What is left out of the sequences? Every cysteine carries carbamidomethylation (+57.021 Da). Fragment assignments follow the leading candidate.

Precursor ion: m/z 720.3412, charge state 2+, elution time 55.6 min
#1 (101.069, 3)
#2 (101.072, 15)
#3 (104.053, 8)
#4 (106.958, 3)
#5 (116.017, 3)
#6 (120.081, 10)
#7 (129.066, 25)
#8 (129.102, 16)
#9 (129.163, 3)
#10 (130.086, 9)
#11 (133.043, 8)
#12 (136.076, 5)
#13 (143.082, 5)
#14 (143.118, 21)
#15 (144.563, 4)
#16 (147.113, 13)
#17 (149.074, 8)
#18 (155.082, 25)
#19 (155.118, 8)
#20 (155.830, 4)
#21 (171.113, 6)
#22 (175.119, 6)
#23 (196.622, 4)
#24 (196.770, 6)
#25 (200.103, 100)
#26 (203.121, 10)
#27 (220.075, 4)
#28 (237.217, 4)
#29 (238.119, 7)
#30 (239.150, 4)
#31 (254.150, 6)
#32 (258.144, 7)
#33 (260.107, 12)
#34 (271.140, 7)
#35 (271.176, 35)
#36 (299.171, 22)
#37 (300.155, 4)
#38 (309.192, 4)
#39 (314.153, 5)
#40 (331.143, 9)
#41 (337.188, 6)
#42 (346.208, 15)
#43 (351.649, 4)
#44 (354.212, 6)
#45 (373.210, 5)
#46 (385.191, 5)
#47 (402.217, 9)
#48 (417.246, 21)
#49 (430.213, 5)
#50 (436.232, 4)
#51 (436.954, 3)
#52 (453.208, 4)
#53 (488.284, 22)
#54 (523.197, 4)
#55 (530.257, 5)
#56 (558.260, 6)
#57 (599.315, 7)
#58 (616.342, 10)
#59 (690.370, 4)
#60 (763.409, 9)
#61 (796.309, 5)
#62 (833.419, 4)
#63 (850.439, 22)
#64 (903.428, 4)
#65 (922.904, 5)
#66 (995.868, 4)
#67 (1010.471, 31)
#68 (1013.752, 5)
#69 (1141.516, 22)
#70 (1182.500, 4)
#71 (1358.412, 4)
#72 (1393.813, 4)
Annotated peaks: 147.113: y1; 346.208: y3; 417.246: y4; 488.284: y5; 616.342: y6; 763.409: y7; 850.439: y8; 1010.471: y9; 1141.516: y10; 129.066: b2; 200.103: b3; 299.171: b4; 430.213: b5; 129.102: y1-H2O; 130.086: y1-NH3; 258.144: y2-NH3; 599.315: y6-NH3; 833.419: y8-NH3; 101.072: a2; 271.176: a4; 402.217: a5; 143.082: int(AA); 143.118: int(AV-CO); 171.113: int(AV); 271.140: int(QAA); 523.197: int(CSFQ); 104.053: imm M; 120.081: imm F; 133.043: imm C(cam)
Top hit: GAAVMCSFQAAAQK [99%]
Formula: C60H98N18O19S2; Calculated monoisotopic mass: 1438.6697 Da; Explained intensity: 68%; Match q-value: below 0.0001

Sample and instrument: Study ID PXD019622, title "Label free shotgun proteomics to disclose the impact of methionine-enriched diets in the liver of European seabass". The sample analysed here came from Dicentrarchus labrax. The peptides result from digestion with trypsin. The mass spectrometer used for acquisition was Q Exactive.